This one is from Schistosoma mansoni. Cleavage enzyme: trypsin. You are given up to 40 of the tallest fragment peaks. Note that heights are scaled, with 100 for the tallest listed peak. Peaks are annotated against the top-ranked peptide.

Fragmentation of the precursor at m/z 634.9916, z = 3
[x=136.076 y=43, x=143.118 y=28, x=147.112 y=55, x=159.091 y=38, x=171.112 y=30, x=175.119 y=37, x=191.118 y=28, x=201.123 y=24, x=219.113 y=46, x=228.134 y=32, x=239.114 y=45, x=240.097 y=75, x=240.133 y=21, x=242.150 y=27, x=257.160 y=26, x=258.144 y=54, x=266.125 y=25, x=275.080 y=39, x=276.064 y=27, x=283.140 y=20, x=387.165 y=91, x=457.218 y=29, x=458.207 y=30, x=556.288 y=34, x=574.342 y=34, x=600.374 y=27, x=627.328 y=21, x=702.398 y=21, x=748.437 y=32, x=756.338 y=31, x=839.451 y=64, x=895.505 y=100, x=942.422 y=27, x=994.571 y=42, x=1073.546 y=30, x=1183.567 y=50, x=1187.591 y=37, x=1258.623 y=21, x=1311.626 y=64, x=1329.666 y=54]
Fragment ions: y1+ +K at 147.112, y4+ +WLQ at 574.342, y5+ +Q at 702.398, y6+ +H at 839.451, y8+ +SF at 1073.546, y9+ +N at 1187.591, y10+ +A at 1258.623, y11+ +A at 1329.666, y2-H2O+ at 257.160, y2-NH3+ at 258.144, b2-H2O+ at 239.114, b2-NH3+ at 240.097, b3-NH3+ at 387.165, b4-H2O+ at 457.218, b4-NH3+ at 458.207, b5-H2O+ at 556.288, b6-H2O+ at 627.328, b11-H2O+ at 1183.567, b12-H2O+ at 1311.626, int(AV-CO) at 143.118, int(AV) at 171.112, int(FA-CO) at 191.118, int(FA) at 219.113, int(LQ) at 242.150, int(HQ) at 266.125, immonium W at 159.091
Top candidate: QQFAVAANSFHQWLQK, 99%
PTMs: none
Explained intensity: 68%
Bond coverage: 8 of 15
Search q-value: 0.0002
Protein's organism: Schistosoma mansoni
Observed mass: 1901.953 Da
Residues the ladder does not order: Q1-V5, S9-F10, W13-Q15